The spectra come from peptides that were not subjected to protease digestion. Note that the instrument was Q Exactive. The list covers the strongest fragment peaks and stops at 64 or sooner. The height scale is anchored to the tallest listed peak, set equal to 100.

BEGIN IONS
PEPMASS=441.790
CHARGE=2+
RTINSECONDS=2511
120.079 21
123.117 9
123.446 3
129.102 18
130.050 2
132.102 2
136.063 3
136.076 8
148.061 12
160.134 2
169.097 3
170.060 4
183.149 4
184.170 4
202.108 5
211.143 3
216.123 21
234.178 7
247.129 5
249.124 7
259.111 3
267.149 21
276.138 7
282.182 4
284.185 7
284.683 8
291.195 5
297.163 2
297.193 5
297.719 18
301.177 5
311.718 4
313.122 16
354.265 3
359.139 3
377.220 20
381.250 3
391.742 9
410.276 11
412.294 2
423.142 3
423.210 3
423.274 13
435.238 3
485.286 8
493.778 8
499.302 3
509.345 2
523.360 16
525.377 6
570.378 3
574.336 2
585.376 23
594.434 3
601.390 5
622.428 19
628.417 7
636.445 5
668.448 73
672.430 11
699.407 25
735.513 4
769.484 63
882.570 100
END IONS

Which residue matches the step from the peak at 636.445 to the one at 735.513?
The interval measures 99.068 and matches valine (V), residue mass 99.068.

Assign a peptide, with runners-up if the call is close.
LPAKILVE [99%]

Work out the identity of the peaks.
y1-18 = 130.05, y1 = 148.06, a2 = 183.15, b2 = 211.14, y2 = 247.13, b3 = 282.18, int PAK = 297.19, b4 = 410.28, b5 = 523.36, y5 = 601.39, int PAKILV = 622.43, b6 = 636.45, y6 = 672.43, b7 = 735.51, y7 = 769.48, parent = 882.57